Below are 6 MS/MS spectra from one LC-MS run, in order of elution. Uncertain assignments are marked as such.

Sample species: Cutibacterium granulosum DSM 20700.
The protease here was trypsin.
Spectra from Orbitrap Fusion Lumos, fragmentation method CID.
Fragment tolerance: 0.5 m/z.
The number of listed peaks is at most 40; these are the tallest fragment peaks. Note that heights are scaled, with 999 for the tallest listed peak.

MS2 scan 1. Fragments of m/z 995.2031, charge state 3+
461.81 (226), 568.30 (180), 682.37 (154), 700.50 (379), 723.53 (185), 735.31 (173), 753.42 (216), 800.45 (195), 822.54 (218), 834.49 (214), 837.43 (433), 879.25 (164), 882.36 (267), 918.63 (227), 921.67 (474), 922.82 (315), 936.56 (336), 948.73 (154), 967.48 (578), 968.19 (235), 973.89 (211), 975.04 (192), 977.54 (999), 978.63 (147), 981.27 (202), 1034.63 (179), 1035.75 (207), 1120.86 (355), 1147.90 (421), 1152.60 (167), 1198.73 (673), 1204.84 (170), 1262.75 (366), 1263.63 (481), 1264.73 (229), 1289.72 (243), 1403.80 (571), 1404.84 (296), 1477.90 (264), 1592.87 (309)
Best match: VAERPAVVVLIGGTDDKPAM(ox)IVATTESAR via the M+1 peak
Chance of being right: 99%
Matched peaks: 735.31 y7+, 834.49 y8+, 1262.75 y12+, 753.42 y14++, 918.63 y18++, 723.53 b7+, 822.54 b8+, 921.67 b9+, 1034.63 b10+, 1147.90 b11+, 1204.84 b12+, 1477.90 b15+, 1592.87 b16+, 922.82 b9+ M+1

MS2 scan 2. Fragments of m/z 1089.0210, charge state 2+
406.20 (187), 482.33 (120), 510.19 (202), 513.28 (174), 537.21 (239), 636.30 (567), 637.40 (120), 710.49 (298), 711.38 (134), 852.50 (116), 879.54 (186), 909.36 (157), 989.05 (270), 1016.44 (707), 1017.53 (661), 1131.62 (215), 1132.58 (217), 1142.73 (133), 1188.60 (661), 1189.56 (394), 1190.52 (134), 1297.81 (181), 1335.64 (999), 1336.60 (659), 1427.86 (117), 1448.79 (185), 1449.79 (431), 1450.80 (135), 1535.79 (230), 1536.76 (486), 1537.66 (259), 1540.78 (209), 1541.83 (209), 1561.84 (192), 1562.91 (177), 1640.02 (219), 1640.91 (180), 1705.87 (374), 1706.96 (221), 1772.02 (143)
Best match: SLAAQGLSIFGDHQDVMAC(cam)R via the M+1 peak
Chance of being right: 98%
Matched peaks: 406.20 y3+, 537.21 y4+, 636.30 y5+, 879.54 y7+, 1016.44 y8+, 1131.62 y9+, 1188.60 y10+, 1335.64 y11+, 1448.79 y12+, 1535.79 y13+, 1705.87 y15+, 1297.81 b13+, 1540.78 b15+, 1640.02 b16+, 510.19 b6-H2O+, 710.49 b8-H2O+, 1142.73 b12-H2O+, 1132.58 a12+, 637.40 y5+ M+1, 1189.56 y10+ M+1, 1336.60 y11+ M+1, 1541.83 b15+ M+1, 1640.91 b16+ M+1, 1706.96 y15+ M+1

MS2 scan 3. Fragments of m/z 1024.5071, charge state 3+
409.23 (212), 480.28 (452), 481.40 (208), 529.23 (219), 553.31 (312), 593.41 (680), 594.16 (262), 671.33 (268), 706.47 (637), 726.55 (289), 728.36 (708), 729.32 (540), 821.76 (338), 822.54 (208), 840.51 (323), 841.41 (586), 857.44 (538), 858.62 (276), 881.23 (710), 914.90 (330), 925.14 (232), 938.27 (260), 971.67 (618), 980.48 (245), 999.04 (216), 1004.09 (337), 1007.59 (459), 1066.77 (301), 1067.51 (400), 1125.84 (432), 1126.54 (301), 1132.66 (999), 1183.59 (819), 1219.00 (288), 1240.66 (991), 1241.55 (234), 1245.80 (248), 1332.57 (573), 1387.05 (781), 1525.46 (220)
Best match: IPVVAILDTNC(cam)DPDEVDHPIPGNDDAIR via the M+1 peak
Chance of being right: 35%
Other possibilities: IPVVAILDTNC(cam)DPDEVDHPIPGN(deam)DDAIR - 30%; IPVVAILDTN(deam)C(cam)DPDEVDHPIPGNDDAIR - 20%
The extra dalton could be deamidation or an isotope peak.
Matched peaks for the first candidate: 857.44 y8+, 1067.51 y10+, 938.27 y17++, 1125.84 y20++, 409.23 b4+, 480.28 b5+, 593.41 b6+, 706.47 b7+, 925.14 b17-H2O++, 858.62 y8+ M+1

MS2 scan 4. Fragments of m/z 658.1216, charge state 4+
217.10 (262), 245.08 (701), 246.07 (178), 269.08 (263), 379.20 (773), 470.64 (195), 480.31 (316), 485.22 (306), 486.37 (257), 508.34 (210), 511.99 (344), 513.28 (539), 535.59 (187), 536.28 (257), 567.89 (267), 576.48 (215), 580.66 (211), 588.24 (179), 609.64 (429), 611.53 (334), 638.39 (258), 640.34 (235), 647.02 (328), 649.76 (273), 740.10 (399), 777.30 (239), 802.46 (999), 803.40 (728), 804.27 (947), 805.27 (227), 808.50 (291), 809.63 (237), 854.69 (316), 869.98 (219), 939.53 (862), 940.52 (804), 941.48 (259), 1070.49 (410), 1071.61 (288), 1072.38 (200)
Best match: LEKVPGLALTGAWASGSGIGALVPHAR via the M+1 peak
Chance of being right: 90%
Matched peaks: 480.31 y4+, 567.89 y12++, 611.53 y13++, 647.02 y14++, 740.10 y15++, 804.27 y17++, 854.69 y18++, 808.50 b8+, 511.99 b10++, 802.46 y8-H2O+

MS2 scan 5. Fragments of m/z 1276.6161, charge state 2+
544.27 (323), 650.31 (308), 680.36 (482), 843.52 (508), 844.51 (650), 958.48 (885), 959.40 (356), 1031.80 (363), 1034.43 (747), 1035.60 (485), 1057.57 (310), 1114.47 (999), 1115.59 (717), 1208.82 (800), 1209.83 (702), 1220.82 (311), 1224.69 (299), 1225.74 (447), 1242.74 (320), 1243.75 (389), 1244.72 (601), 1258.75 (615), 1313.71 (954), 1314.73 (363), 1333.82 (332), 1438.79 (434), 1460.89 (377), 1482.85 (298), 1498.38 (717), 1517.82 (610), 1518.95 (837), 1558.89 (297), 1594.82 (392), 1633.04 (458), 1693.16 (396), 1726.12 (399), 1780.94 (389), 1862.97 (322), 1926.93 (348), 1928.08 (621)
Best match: IPTVTIFM(ox)DGFAQGVDYYNQQK via the M+1 peak
Chance of being right: 98%
Matched peaks: 680.36 y5+, 843.52 y6+, 958.48 y7+, 1057.57 y8+, 1114.47 y9+, 1242.74 y10+, 1313.71 y11+, 1460.89 y12+, 1517.82 y13+, 1633.04 y14+, 1926.93 y16+, 1034.43 b9+, 1224.69 y10-H2O+, 959.40 y7+ M+1, 1035.60 b9+ M+1, 1115.59 y9+ M+1, 1314.73 y11+ M+1

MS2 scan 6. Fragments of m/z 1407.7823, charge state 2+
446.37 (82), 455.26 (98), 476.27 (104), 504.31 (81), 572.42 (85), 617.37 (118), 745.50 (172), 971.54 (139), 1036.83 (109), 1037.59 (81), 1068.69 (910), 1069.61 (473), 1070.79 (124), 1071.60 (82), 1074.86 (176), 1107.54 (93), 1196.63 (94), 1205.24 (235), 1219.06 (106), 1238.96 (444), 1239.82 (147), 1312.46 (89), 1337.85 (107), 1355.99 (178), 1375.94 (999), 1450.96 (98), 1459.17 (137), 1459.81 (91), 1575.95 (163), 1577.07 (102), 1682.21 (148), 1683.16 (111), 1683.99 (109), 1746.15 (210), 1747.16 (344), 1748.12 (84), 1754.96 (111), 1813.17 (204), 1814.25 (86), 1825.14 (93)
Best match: GYLGLLKPFGAM(ox)VLVGLPPEGLEISAR via the M+1 peak
Chance of being right: 90%
Matched peaks: 446.37 y4+, 971.54 y9+, 1068.69 y10+, 1238.96 y12+, 1337.85 y13+, 1450.96 y14+, 504.31 b5+, 617.37 b6+, 1575.95 b15+, 1746.15 b17+, 1459.81 b14-NH3+, 476.27 a5+, 745.50 y7+ or b7+, 1825.14 y18+ or b18-H2O+, 1069.61 y10+ M+1, 1239.82 y12+ M+1, 1577.07 b15+ M+1